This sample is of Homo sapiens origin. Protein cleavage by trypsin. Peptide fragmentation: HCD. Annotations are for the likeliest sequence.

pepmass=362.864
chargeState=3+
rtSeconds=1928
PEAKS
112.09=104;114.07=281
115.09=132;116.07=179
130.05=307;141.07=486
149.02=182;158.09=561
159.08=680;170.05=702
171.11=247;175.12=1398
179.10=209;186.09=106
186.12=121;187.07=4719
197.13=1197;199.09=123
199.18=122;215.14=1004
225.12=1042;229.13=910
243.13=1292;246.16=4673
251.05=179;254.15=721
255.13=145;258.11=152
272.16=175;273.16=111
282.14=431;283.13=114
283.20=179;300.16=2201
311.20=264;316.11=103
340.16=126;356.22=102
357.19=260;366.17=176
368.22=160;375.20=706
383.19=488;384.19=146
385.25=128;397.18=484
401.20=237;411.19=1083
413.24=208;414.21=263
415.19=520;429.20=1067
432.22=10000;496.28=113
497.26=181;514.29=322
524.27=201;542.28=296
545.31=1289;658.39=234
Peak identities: 432.22 -> y4, 187.07 -> internal-GE, 246.16 -> y2, 300.16 -> b3, 175.12 -> y1, 243.13 -> b2, 545.31 -> y5, 411.19 -> b4-H2O, 429.20 -> b4, 225.12 -> b2-H2O, 215.14 -> a2, 229.13 -> y2-NH3, 375.20 -> y3, 159.08 -> internal-GE-CO, 158.09 -> y1-NH3, 415.19 -> y4-NH3, 282.14 -> b3-H2O, 514.29 -> a5, 542.28 -> b5, 414.21 -> y4-H2O, 357.19 -> parent-NH3^3, 171.11 -> internal-LG, 401.20 -> a4, 658.39 -> y6, 179.10 -> y3-H2O^2, 413.24 -> internal-LGEL, 524.27 -> b5-H2O, 272.16 -> a3, 258.11 -> internal-GEA, 273.16 -> y5^2, 112.09 -> R-NH3 immonium, 356.22 -> internal-ELL
Putative peptide: ELGELLGEAR - 99%
Modified residues: none
Formula: C46H79N13O17
Share of listed intensity explained: 83%
Cleavages seen: 8 of 9
Protein: BTB/POZ domain-containing adapter for CUL3-mediated RhoA degradation protein 1 (KCTD13, Q8WZ19)
Location: 113-122
Measured neutral mass: 1085.570 Da
Residues the ladder does not order: E1-L2